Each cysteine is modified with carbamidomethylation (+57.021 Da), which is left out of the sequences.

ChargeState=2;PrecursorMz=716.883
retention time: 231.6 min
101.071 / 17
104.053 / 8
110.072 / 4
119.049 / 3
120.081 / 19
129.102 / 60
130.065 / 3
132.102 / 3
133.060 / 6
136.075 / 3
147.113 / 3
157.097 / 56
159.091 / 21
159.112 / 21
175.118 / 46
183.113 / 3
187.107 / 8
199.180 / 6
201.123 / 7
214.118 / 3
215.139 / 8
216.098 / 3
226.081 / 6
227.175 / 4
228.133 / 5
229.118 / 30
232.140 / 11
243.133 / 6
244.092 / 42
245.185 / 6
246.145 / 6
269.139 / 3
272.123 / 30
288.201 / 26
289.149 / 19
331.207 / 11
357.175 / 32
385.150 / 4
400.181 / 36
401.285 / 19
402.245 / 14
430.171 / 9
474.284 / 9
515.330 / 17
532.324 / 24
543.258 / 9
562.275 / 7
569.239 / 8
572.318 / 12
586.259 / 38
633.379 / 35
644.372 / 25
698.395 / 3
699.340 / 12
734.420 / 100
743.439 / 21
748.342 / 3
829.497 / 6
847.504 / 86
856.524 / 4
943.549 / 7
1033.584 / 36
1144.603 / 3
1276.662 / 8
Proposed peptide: [+43.0058]-LDQWLTTMLLR
Reliability: very high
Other contenders: none in contention
Formula: C64H105N17O18S
Explained intensity: 69%
Cleavages seen: 10 of 10
Fragment matches:
  101.071 imm. Q
  104.053 imm. M
  129.102 a(1)
  157.097 b(1)
  159.091 imm. W
  175.118 y(1)
  199.180 LL-CO internal
  215.139 LT internal
  216.098 DQ-CO internal
  227.175 LL internal
  244.092 DQ internal
  272.123 b(2)
  288.201 y(2)
  400.181 b(3)
  401.285 y(3)
  430.171 DQW internal
  532.324 y(4)
  543.258 DQWL internal
  569.239 b(4)-NH3
  572.318 y(9)-H2O++
  586.259 b(4)
  633.379 y(5)
  699.340 b(5)
  734.420 y(6)
  829.497 y(7)-H2O
  847.504 y(7)
  1033.584 y(8)
  1276.662 y(10)

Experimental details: Sample origin: Homo sapiens. The sample: material: glioblastoma cell line cells. Precursor fragmentation: HCD.